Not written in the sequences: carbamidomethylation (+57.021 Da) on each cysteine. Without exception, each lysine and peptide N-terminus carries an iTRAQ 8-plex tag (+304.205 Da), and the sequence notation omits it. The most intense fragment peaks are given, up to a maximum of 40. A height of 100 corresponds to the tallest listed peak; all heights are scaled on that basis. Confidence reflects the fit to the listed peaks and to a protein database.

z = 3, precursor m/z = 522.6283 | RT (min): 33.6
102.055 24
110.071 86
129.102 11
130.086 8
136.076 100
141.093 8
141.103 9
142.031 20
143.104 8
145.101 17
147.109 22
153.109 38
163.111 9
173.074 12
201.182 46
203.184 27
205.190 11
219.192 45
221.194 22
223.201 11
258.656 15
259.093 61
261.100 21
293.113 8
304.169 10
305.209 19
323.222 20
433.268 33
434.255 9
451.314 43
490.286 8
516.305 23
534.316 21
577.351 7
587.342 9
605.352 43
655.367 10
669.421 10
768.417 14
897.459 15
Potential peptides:
#1 QTAYEFAK (0.99)
Theoretical neutral mass: 1564.8711 Da; Backbone bonds with an ion: 6 of 7; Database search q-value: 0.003; Residues whose order the peaks leave open: F6-A7
Fragment matches:
102.06	immonium E
136.08	immonium Y
305.21	cleaved tag
433.27	b1
451.31	y1
516.31	b2-H2O
534.32	b2
587.34	b3-H2O
605.35	b3
669.42	y3
768.42	b4
897.46	b5

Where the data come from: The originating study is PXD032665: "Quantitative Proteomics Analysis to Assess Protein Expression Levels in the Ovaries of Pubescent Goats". Origin (species): Capra hircus. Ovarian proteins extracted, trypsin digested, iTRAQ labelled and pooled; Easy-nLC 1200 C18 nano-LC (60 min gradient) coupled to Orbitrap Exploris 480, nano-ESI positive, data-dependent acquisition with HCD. Experimental condition: strain: Anhui white goat; material: ovary; itraq mix: prepubertal and pubertal ovaries. The digest was prepared with trypsin.